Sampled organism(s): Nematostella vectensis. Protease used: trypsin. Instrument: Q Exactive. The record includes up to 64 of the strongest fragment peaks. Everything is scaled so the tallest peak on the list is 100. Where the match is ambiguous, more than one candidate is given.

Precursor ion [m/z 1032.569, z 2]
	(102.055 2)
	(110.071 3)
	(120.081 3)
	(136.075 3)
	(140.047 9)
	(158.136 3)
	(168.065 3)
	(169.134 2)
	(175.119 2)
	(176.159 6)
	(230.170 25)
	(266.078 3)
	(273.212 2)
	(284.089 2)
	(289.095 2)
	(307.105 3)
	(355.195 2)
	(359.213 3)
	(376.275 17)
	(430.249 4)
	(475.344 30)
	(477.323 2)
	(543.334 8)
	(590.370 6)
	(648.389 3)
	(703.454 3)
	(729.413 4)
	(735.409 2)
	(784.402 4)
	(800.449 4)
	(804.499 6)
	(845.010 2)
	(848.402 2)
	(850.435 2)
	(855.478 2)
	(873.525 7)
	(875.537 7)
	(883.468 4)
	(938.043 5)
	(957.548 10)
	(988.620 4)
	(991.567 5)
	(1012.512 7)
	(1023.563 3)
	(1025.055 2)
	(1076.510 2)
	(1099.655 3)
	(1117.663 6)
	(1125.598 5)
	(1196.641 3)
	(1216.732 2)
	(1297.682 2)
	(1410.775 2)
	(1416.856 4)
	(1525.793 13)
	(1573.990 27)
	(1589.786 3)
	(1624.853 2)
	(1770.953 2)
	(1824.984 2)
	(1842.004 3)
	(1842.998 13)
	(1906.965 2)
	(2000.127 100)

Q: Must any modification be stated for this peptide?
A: Yes, specifically acetylation on the N-terminus, oxidation on M1, a TMT 6/10/11-plex tag on K5 and a TMT 6/10/11-plex tag on K14.

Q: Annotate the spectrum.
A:
475.34,y2
1573.99,y10
230.17,intact tag
376.28,y1
1525.79,b12-CH4SO
1012.51,b7-CH4SO
873.53,y12 2+
875.54,y6
1117.66,y8
590.37,y3
804.50,y5
1125.60,b8-CH4SO
938.04,y13 2+
988.62,y7
883.47,b6-CH4SO
784.40,b5-CH4SO
1099.66,y8-H2O
1589.79,b12
703.45,y4
1023.56,precursor-H2O 2+
1624.85,b13-CH4SO
1216.73,y9
1076.51,b7
848.40,b5
845.01,y11 2+
1297.68,b10-CH4SO
102.06,immonium E

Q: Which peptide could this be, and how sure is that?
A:
  [Acetyl]-M[Oxidation]EGDK[TMT6plex]VEIATLDVK[TMT6plex], probability 99%

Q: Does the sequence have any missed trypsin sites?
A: Uncut after K5; total 1.

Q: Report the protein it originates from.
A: SHSP domain-containing protein (NEMVEDRAFT_v1g129111, A7SRS3), residues 1 to 14.

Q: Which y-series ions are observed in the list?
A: y1, y2, y3, y4, y5, y6, y7, y8, y9, y10, y11, y12 and y13.